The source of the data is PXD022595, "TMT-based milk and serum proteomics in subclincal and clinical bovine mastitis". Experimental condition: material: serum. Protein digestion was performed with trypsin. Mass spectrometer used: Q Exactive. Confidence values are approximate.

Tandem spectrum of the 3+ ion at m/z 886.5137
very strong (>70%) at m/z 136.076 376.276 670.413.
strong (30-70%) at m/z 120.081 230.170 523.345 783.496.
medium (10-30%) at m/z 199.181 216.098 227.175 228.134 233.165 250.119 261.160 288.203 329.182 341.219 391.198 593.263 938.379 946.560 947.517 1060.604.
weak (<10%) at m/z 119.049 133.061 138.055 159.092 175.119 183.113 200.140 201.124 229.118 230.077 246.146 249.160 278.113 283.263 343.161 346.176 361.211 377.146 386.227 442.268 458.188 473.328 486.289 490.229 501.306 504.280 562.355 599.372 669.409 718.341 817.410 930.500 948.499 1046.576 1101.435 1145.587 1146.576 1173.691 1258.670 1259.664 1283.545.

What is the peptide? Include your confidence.
LFNDLDVLTNLILLNYIFFK(tmt) 99%

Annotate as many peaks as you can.
376.276  y_1
523.345  y_2
670.413  y_3
783.496  y_4
946.560  y_5
1060.604  y_6
1173.691  y_7
261.160  b_2
490.229  b_4
718.341  b_6
817.410  b_7
930.500  b_8
1145.587  b_10
1258.670  b_11
233.165  a_2
199.181  LI-CO internal
200.140  NL-CO internal
201.124  DL-CO internal
216.098  TN internal
227.175  LI internal
228.134  NL internal
229.118  DL internal
230.077  ND internal
250.119  NY-CO internal
278.113  NY internal
329.182  LTN internal
341.219  NLI internal
343.161  NDL internal
377.146  FND internal
391.198  LNY internal
442.268  LTNL internal
458.188  NDLD internal
504.280  LLNY internal
120.081  F immonium
136.076  Y immonium
230.170  tag ion
1259.664  b_11 isotope

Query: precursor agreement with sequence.
By calculation the m/z is 886.5100, which means an error of +4.1 ppm.